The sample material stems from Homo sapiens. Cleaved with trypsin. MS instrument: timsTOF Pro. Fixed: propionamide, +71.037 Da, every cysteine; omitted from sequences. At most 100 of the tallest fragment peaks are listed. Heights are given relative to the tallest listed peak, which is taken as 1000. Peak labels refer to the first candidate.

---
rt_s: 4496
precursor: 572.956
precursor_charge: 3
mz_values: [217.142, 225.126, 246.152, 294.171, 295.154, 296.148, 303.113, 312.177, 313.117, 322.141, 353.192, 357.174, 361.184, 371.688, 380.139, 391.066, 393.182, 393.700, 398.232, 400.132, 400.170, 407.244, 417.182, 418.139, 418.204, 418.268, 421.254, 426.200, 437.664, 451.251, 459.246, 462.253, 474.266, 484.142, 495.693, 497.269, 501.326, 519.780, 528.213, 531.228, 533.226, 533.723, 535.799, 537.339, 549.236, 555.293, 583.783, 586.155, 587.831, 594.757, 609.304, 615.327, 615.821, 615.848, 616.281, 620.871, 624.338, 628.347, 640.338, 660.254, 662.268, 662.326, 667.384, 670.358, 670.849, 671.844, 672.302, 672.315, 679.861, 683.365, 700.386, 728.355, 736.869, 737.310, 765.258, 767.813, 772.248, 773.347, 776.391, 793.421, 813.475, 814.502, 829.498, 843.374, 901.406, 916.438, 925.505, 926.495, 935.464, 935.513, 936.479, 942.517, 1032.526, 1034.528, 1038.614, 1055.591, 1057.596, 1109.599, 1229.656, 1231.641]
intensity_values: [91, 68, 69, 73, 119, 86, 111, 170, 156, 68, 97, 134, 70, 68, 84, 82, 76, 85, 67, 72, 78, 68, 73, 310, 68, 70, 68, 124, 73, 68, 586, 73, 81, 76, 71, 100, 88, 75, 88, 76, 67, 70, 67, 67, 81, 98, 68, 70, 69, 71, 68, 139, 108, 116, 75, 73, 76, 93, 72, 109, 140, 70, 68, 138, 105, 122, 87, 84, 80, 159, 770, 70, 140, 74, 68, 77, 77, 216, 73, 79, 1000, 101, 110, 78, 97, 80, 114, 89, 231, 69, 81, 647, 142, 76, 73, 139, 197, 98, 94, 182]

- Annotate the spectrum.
  312.177 (y2); 459.246 (y3); 700.386 (y5); 813.475 (y6); 407.244 (y6^2); 942.517 (y7); 1055.591 (y8); 1229.656 (y9); 615.327 (y9^2); 736.869 (y11^2); 793.421 (y12^2); 662.268 (b5); 295.154 (y2-NH3); 555.293 (y4-NH3); 683.365 (y5-NH3); 925.505 (y7-NH3); 519.780 (y8-NH3^2); 670.358 (y10-H2O^2); 670.849 (y10-NH3^2); 728.355 (y11-NH3^2); 417.182 (int(CLE)); 418.139 (int(DQC)); 531.228 (int(LDQC))

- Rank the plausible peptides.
  MLDQCLELQLFHR
How sure: almost certain, 99%

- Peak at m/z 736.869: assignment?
  mz=736.869; ion=y11^2; description=the last 11 residues (DQCLELQLFHR), charge 2+

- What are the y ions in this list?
  y2, y3, y5, y6, y7, y8, y9, y11 and y12.

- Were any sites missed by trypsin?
  None were missed.